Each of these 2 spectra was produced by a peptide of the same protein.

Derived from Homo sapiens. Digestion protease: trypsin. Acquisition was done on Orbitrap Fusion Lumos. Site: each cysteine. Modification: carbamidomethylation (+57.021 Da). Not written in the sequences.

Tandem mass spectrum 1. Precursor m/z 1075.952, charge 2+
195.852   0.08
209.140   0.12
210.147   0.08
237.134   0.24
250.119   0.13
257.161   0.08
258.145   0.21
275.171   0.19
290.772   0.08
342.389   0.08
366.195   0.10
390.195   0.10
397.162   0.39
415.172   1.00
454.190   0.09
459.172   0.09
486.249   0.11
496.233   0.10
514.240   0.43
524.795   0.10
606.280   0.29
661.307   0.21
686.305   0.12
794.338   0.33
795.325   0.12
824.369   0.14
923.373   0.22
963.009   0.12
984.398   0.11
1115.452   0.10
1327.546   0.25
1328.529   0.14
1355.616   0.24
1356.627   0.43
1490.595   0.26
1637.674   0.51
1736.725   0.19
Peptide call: NYHVFYCMLEGMSEDQK - 0.99
Assigned peaks:
b3: 415.172
y13: 1637.674
b4: 514.240
b3-H2O: 397.162
y7: 794.338
y5: 606.280
y12: 1490.595
y11: 1327.546
int. HV: 237.134
y8: 923.373
b5: 661.307
y2-NH3: 258.145
y14: 1736.725
y2: 275.171
b6: 824.369
a2: 250.119
int. HV-CO: 209.140
b7: 984.398
a4: 486.249
b8: 1115.452
y3: 390.195
b4-H2O: 496.233
y2-H2O: 257.161

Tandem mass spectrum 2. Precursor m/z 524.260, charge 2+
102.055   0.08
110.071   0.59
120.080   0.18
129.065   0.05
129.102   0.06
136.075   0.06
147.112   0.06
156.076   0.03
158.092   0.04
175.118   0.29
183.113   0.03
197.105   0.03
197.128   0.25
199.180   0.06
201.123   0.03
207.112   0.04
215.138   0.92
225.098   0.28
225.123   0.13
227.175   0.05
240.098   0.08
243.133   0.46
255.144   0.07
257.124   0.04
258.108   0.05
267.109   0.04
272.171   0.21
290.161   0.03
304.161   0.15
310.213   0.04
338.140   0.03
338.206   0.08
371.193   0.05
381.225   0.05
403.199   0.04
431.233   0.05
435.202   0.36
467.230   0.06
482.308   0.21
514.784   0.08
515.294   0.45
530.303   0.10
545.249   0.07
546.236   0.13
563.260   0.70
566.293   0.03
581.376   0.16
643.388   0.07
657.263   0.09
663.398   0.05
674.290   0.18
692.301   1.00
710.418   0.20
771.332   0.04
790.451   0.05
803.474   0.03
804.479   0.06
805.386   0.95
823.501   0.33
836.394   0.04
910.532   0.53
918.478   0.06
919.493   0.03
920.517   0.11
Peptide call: ELLEQMER - 0.99
Assigned peaks:
y5: 692.301
y6: 805.386
a2: 215.138
y4: 563.260
b2: 243.133
y3: 435.202
y1: 175.118
y5-H2O: 674.290
y2: 304.161
b2-H2O: 225.123
y4-NH3: 546.236
a1: 102.055
int. EQ-H2O: 240.098
b3-H2O: 338.206
y4-H2O: 545.249
int. LL-CO: 199.180
y7: 918.478
int. LEQ: 371.193
int. LL: 227.175
int. EQ: 258.108
y6^2: 403.199
y1-NH3: 158.092
y5-NH3^2: 338.140

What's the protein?
Unconventional myosin-VIIa (MYO7A, Q13402).